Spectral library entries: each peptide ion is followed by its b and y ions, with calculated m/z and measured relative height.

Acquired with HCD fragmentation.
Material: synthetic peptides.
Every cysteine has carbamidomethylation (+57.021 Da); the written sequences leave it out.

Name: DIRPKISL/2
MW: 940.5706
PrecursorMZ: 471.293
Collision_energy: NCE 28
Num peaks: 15
132.102 13 y1
219.134 77 y2
229.118 4 b2
305.687 1 b5^2
332.218 4 y3
357.237 10 y6^2
362.229 20 b6^2
385.219 17 b3
405.745 28 b7^2
413.779 100 y7^2
557.366 8 y5
610.367 36 b5
713.467 7 y6
723.451 49 b6
810.483 5 b7

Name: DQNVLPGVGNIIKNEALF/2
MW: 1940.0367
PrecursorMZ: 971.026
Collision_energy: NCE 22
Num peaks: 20
166.086 4 y1
244.093 8 b2
279.170 14 y2
358.136 21 b3
457.204 100 b4
570.288 98 b5
686.385 23 y13^2
721.388 19 y6
742.927 10 y14^2
796.426 9 b15^2
823.431 49 b8
831.944 84 b16^2
834.472 8 y7
849.483 6 y16^2
880.452 20 b9
888.486 100 b17^2
1118.620 26 y10
1220.663 6 b12
1371.763 85 y13
1484.847 11 y14

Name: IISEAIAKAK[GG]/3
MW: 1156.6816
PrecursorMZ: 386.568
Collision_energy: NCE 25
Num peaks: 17
227.175 39 b2
261.156 11 y1
314.207 2 b3
322.708 4 y5^2
332.193 18 y2
358.227 5 y6^2
422.748 1 y7^2
443.250 4 b4
460.288 24 y3
466.264 8 y8^2
514.287 11 b5
531.325 100 y4
627.371 1 b6
644.409 43 y5
715.446 68 y6
844.489 7 y7
931.521 8 y8

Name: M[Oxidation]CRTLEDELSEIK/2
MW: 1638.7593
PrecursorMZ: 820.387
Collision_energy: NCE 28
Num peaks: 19
147.113 57 y1
260.197 78 y2
389.239 8 y3
464.174 6 b3
476.271 26 y4
526.213 48 b8^2
582.755 33 b9^2
589.356 11 y5
626.271 23 b10^2
690.792 9 b11^2
718.398 33 y6
807.349 10 b6
833.425 9 y7
922.376 38 b7
1051.418 41 b8
1164.502 32 b9
1251.534 19 b10
1380.577 100 b11
1493.661 35 b12

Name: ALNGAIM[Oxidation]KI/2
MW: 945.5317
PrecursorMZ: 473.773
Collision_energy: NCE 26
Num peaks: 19
132.102 7 y1
185.128 48 b2
260.197 13 y2
299.171 9 b3
324.691 1 y6^2
356.193 6 b4
381.713 15 y7^2
407.232 15 y3
408.226 3 b8^2
427.230 3 b5
438.255 6 y8^2
520.316 18 y4
540.314 2 b6
591.353 10 y5
648.375 36 y6
687.349 2 b7
762.418 100 y7
815.444 2 b8
875.502 2 y8

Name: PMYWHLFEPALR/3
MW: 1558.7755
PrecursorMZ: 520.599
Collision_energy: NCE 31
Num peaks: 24
175.119 23 y1
228.650 10 y4^2
229.101 18 b2
288.203 3 y2
358.155 56 b5^2
359.240 5 y3
392.164 6 b3
414.697 22 b6^2
456.293 88 y4
488.231 7 b7^2
491.777 51 y8^2
552.752 8 b8^2
578.243 3 b4
584.817 16 y9^2
585.336 41 y5
601.279 3 b9^2
666.348 29 y10^2
715.302 22 b5
731.869 37 y11^2
732.404 100 y6
828.386 5 b6
845.488 42 y7
982.547 14 y8
1168.626 2 y9

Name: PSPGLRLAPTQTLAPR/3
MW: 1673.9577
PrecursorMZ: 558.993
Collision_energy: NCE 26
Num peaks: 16
185.092 19 b2
272.172 1 y2
343.209 4 y3
396.740 2 b8^2
442.253 3 y8^2
456.293 4 y4
557.341 7 y5
559.819 2 b11^2
610.343 1 b12^2
685.399 2 y6
697.417 5 y13^2
745.944 100 y14^2
786.447 1 y7
789.460 19 y15^2
792.473 2 b8
883.500 2 y8

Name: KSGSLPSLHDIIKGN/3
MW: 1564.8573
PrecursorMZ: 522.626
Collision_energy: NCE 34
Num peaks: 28
133.061 32 y1
190.082 27 y2
216.134 11 b2
318.177 84 y3
398.719 76 y7^2
431.261 30 y4
454.253 19 b9^2
455.261 22 y8^2
473.272 27 b5
498.777 5 y9^2
511.767 89 b10^2
544.345 19 y5
547.304 100 y10^2
568.309 32 b11^2
603.846 14 y11^2
624.851 11 b12^2
647.362 8 y12^2
657.357 22 b7
659.372 46 y6
675.872 22 y13^2
717.409 3 b14^2
719.388 51 y14^2
770.441 38 b8
796.431 32 y7
909.515 5 y8
996.547 8 y9
1093.600 46 y10
1248.695 3 b12

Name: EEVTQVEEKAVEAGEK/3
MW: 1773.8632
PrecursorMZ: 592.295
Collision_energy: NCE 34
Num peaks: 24
147.113 24 y1
259.092 38 b2
276.155 5 y2
333.177 18 y3
358.161 8 b3
404.214 39 y4
416.232 8 y8^2
480.753 9 y9^2
533.257 32 y5
545.275 15 y10^2
587.267 5 b5
594.809 58 y11^2
632.325 30 y6
658.838 24 y12^2
686.336 5 b6
703.362 56 y7
709.362 100 y13^2
758.896 29 y14^2
823.418 3 y15^2
831.457 24 y8
960.500 24 y9
1072.516 2 b9
1089.542 36 y10
1188.611 26 y11

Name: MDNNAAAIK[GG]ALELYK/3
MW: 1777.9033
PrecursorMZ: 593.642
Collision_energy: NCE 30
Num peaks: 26
147.113 25 y1
247.075 25 b2
310.176 34 y2
361.118 5 b3
423.260 22 y3
475.161 8 b4
489.785 47 y7^2
546.198 16 b5
546.327 38 y8^2
552.303 34 y4
581.845 14 y9^2
617.235 12 b6
617.364 9 y10^2
652.882 9 y11^2
665.387 39 y5
688.272 18 b7
709.904 14 y12^2
736.424 100 y6
766.925 14 y13^2
801.356 7 b8
824.439 31 y14^2
978.562 60 y7
1091.646 21 y8
1162.683 23 y9
1233.720 16 y10
1304.757 5 y11

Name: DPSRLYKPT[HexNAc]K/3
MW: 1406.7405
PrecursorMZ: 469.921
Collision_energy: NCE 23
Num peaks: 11
147.113 23 y1
274.650 8 y3^2
430.735 15 b7^2
456.220 8 b4
479.261 19 b8^2
548.293 42 y3
569.304 27 b5
598.338 23 y8^2
676.388 8 y4
732.367 58 b6
860.462 100 b7

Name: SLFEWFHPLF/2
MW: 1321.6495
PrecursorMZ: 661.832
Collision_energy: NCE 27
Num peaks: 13
166.086 63 y1
201.123 89 b2
279.170 24 y2
348.192 29 b3
376.223 31 y3
477.234 14 b4
513.282 28 y4
561.774 20 y8^2
660.350 32 y5
846.430 75 y6
947.441 5 b7
975.472 67 y7
1122.541 100 y8

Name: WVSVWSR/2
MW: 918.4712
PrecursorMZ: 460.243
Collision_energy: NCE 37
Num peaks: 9
175.119 27 y1
262.151 11 y2
286.155 4 b2
373.187 5 b3
448.230 13 y3
472.255 1 b4
547.299 11 y4
634.331 100 y5
733.399 32 y6